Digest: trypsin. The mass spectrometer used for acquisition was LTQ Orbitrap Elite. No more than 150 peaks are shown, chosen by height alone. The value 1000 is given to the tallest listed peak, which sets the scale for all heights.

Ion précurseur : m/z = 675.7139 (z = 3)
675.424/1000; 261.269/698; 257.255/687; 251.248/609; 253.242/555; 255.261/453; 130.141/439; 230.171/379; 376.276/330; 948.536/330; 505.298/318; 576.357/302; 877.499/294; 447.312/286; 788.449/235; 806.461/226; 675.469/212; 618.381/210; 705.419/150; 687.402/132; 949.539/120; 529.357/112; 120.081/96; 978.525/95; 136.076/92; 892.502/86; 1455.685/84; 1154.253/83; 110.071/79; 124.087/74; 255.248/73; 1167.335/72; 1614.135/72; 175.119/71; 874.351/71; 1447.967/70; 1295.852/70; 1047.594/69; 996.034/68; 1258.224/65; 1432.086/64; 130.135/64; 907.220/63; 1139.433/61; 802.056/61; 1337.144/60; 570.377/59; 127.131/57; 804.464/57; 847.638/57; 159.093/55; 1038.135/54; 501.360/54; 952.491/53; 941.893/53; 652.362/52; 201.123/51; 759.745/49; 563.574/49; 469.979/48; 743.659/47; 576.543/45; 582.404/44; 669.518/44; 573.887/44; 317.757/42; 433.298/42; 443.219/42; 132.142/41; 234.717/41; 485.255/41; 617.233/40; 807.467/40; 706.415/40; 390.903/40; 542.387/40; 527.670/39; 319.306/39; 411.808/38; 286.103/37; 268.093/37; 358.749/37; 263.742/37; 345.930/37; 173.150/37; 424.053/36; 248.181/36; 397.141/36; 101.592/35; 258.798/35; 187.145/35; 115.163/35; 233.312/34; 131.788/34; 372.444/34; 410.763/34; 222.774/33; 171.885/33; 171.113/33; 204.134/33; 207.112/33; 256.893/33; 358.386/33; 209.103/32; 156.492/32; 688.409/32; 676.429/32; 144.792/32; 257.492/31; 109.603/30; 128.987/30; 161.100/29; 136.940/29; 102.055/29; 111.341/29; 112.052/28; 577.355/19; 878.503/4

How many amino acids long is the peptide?
Number of residues: 16.

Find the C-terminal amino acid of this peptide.
Lysine (K)

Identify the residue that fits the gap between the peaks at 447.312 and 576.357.
The residue mass of glutamate (E) is 129.043, which matches the gap of 129.045.

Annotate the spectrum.
imm E at 102.055, imm F at 120.081, reporter ion at 127.131, reporter ion at 130.135, reporter ion at 130.141, whole tag at 230.171, y1 at 376.276, y2 at 447.312, b3 at 505.298, y3 at 576.357, y3 isotope at 577.355, b4 at 618.381, b5-H2O at 687.402, b5-H2O isotope at 688.409, b5 at 705.419, b5 isotope at 706.415, b6-H2O at 788.449, y5 at 804.464, b6 at 806.461, b6 isotope at 807.467, b7 at 877.499, b7 isotope at 878.503, b8 at 948.536, b8 isotope at 949.539, y7 at 978.525, b9 at 1047.594

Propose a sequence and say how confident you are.
[TMT6plex]-FGAISTAAVSSEVEAK[TMT6plex]
Match confidence: 0.99

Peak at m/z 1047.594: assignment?
The ion b9 gives the peak at m/z 1047.594; it corresponds to the first 9 residues (FGAISTAAV), charge 1+.